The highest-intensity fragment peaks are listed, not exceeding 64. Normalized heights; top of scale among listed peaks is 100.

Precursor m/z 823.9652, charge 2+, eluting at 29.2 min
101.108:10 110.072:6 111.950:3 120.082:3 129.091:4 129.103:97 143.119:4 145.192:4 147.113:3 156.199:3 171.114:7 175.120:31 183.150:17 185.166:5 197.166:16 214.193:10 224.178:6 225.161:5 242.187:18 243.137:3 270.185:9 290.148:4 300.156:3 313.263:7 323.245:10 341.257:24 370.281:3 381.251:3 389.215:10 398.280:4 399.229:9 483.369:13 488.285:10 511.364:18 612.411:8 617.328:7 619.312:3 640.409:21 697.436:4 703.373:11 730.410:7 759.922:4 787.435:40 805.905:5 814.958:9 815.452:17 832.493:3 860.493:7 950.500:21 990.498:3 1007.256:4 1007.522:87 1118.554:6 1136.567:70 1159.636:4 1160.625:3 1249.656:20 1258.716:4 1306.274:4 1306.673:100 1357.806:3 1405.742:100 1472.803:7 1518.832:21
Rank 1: KIVGLEGYGLEVVDR
Est. probability: 0.99
Molecular formula: C74H123N19O23 | Monoisotopic mass: 1645.9039 Da | Precursor mass error: +7.2 ppm | Explained intensity: 81% | Backbone bonds with an ion: 14 of 14 | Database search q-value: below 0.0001 | Order taken from the database: none
Ion assignments:
101.108 10 a1
110.072 6 unassigned
111.950 3 unassigned
120.082 3 unassigned
129.091 4 unassigned
129.103 97 unassigned
143.119 4 int GL-CO
145.192 4 unassigned
147.113 3 unassigned
156.199 3 unassigned
171.114 7 int GL
175.120 31 y1
183.150 17 unassigned
185.166 5 unassigned
197.166 16 unassigned
214.193 10 a2
224.178 6 b2-H2O
225.161 5 b2-NH3
242.187 18 b2
243.137 3 int LE
270.185 9 int IVG
290.148 4 y2
300.156 3 int GLE
313.263 7 a3
323.245 10 b3-H2O
341.257 24 b3
370.281 3 a4
381.251 3 b4-NH3
389.215 10 y3
398.280 4 b4
399.229 9 int VGLE
483.369 13 a5
488.285 10 y4
511.364 18 b5
612.411 8 a6
617.328 7 y5
619.312 3 unassigned
640.409 21 b6
697.436 4 b7
703.373 11 y13^2
730.410 7 y6
759.922 4 y14^2
787.435 40 y7
805.905 5 unassigned
814.958 9 prec-H2O^2
815.452 17 prec-NH3^2
832.493 3 a8
860.493 7 b8
950.500 21 y8
990.498 3 y9-NH3
1007.256 4 unassigned
1007.522 87 y9
1118.554 6 y10-H2O
1136.567 70 y10
1159.636 4 b11
1160.625 3 unassigned
1249.656 20 y11
1258.716 4 b12
1306.274 4 unassigned
1306.673 100 y12
1357.806 3 unassigned
1405.742 100 y13
1472.803 7 b14
1518.832 21 y14

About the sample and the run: Sample conditions: material: cells; genotype: wild type; treatment: electron donor: ethanol; dose: 20 mM; medium: sulfate basal medium with cobalt and vitamin B12; time: mid-exponential phase. Digestion was done with trypsin. Run on Orbitrap Exploris 480, fragmented with HCD.